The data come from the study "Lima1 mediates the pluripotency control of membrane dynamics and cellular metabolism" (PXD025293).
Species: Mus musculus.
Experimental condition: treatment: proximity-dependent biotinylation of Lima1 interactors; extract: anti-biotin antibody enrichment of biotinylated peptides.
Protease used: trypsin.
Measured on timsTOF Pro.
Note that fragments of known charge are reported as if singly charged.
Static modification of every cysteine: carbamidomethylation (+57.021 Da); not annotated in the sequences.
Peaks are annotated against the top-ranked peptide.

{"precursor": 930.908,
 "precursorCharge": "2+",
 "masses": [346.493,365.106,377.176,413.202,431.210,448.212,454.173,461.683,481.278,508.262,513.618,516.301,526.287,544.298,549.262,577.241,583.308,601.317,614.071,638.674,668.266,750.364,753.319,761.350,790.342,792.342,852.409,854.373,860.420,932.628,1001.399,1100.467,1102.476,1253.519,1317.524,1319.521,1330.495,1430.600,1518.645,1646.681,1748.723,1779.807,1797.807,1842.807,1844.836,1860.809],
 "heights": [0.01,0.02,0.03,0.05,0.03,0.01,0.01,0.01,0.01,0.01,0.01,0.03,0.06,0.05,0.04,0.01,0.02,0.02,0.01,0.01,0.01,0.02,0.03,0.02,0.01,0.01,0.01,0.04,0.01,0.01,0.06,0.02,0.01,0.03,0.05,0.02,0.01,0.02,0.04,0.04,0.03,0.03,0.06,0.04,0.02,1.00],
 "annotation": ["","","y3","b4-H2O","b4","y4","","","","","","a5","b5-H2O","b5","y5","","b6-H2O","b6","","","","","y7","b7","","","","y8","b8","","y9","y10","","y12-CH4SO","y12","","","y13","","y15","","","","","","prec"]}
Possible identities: {"ITESIGCVM(ox)TGM(ox)TADSR": "99%"}
Modified residues: oxidation on M9 and oxidation on M12 | Share of listed intensity explained: 79% | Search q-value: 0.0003 | Neutral mass: 1859.801 Da | Residues whose order the peaks leave open: I1-T2, E3-S4, G11-M12, D15-R17